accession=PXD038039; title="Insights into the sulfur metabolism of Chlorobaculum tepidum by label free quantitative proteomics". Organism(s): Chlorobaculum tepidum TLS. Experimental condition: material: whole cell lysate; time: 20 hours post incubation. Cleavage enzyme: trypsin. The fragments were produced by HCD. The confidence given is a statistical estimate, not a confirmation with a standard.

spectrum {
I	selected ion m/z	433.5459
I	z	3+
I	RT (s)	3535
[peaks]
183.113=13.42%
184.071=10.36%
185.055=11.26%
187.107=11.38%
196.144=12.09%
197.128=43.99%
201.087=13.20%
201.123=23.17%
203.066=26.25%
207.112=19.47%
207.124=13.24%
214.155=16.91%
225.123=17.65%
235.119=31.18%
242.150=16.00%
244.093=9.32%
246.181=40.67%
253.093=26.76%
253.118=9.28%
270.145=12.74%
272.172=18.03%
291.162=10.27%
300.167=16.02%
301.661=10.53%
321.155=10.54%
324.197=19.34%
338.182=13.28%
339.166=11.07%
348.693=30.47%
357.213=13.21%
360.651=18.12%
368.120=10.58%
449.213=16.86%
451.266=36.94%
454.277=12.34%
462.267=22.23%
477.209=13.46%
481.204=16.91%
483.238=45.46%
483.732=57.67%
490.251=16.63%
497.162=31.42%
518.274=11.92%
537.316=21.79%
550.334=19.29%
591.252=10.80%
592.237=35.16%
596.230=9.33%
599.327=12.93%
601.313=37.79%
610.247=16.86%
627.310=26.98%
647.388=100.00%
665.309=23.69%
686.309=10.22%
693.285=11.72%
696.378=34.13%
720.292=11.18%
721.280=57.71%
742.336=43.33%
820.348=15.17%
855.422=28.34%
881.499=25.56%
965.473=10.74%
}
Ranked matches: {"DSIQIDHDEVK": "99%"}
Modifications: none | Formula: C54H87N15O22 | Calculated mass: 1297.6150 Da | Mass error: +0.7 ppm | Cleavages seen: 6 of 10 | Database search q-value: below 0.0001 | Protein match: Sulfite reductase, dissimilatory-type, alpha subunit (dsrA-1, Q8K5E9) | Location: 252-262 | Observed mass: 1297.616 Da
Peak assignments:
  185.06 b2-H2O+
  203.07 b2+
  246.18 y2+
  357.21 y3-H2O+
  368.12 int(DHD)
  481.20 int(IDHD)
  483.24 y8-H2O++
  483.73 y8-NH3++
  490.25 y4+
  497.16 int(DHDE)
  627.31 y5+
  742.34 y6+
  855.42 y7+
  965.47 y8-H2O+
Apparently also in the isolation window: YAENEKNPHPVIYR (4+), giving y2+ 338.18, y3+ 451.27, y4+ 550.33, y5+ 647.39, y7+ 881.50